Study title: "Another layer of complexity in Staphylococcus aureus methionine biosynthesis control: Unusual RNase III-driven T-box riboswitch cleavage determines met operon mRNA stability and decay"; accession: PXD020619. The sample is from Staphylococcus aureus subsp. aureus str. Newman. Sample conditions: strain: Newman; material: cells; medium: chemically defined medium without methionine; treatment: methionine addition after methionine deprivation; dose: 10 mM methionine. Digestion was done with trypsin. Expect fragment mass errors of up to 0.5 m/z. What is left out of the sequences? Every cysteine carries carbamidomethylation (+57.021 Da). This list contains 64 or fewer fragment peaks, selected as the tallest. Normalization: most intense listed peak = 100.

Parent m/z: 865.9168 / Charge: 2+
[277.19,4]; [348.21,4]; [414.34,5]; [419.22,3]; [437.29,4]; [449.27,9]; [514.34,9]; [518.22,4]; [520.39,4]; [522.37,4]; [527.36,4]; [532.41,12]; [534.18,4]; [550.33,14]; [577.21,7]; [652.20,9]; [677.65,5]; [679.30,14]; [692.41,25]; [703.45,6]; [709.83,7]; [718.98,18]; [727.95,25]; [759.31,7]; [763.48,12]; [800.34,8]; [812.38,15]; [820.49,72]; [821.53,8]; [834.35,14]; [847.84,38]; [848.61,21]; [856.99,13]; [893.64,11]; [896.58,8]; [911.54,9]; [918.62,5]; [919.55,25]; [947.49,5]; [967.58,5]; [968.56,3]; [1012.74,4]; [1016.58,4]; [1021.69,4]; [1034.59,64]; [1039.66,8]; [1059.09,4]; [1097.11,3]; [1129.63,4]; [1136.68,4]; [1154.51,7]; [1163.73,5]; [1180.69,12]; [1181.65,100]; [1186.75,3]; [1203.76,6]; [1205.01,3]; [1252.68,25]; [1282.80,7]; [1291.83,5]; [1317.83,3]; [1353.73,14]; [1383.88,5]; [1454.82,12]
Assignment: IYTTAFDVQDQTYR(+10) - 0.99
Mods: a heavy SILAC label on R14 | Calculated mass: 1729.8187 Da | Cleavages seen: 11 of 13 | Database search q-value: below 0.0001 | Protein: Probable cytosol aminopeptidase (ampA, A0A0H3K700) | Protein positions: 57-70 | Taxon: Staphylococcus aureus | Measured neutral mass: 1729.819 Da | Residues the ladder does not order: I1-Y2, Y13-R14
Explained peaks:
- y9, 1181.65
- y6, 820.49
- y8, 1034.59
- y5, 692.41
- y7, 919.55
- y12^2, 727.95
- y10, 1252.68
- y12-H2O^2, 718.98
- b7, 812.38
- y11, 1353.73
- b6-H2O, 679.30
- b5, 550.33
- precursor-H2O^2, 856.99
- y12, 1454.82
- b5-H2O, 532.41
- b8-H2O, 893.64
- y3, 449.27
- b8, 911.54
- y6 isotope, 821.53
- b9, 1039.66
- b10, 1154.51
- b11, 1282.80
- y11^2, 677.65
- y9-H2O, 1163.73
- b12, 1383.88
- a5, 522.37
- b9-H2O, 1021.69
- y8-H2O, 1016.58
- y2, 348.21
- b10-H2O, 1136.68
- b2, 277.19